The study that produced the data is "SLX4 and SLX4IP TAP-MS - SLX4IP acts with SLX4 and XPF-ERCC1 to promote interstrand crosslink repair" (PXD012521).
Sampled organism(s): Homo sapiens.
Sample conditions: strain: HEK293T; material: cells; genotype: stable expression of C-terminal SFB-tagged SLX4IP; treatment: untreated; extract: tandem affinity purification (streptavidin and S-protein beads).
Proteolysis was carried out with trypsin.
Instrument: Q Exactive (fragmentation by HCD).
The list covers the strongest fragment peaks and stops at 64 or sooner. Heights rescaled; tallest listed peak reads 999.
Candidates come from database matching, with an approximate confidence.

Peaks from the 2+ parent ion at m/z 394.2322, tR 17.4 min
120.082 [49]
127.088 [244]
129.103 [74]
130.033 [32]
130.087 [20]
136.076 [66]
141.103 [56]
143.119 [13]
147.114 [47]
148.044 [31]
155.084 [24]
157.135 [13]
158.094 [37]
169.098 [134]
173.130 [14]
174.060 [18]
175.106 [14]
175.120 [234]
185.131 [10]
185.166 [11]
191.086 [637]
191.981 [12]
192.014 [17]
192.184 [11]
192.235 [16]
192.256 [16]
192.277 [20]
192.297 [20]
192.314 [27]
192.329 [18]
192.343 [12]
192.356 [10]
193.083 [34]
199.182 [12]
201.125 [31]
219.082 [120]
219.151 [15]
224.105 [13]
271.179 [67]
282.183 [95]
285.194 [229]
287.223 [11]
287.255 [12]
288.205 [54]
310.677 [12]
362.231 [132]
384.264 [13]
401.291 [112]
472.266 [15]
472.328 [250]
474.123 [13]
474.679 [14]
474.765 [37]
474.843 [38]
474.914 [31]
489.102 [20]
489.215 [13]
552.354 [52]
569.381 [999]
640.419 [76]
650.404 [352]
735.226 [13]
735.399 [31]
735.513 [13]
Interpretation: M(+15.99)AAPILR [0.50] or M(+15.99)APAILR [0.45]
The peaks leave doubt about the order of one residue pair.
Observed mass: 786.450 Da
What each peak is under the best match:
175.12 → y1
288.21 → y2
401.29 → y3
569.38 → y5
285.19 → y5++
640.42 → y6
219.08 → b2
158.09 → y1-NH3
271.18 → y2-NH3
384.26 → y3-NH3
552.35 → y5-NH3
155.08 → b2-CH4SO
191.09 → a2
362.23 → parent-CH4SO++
141.10 → internal AP-CO
169.10 → internal AP
282.18 → internal API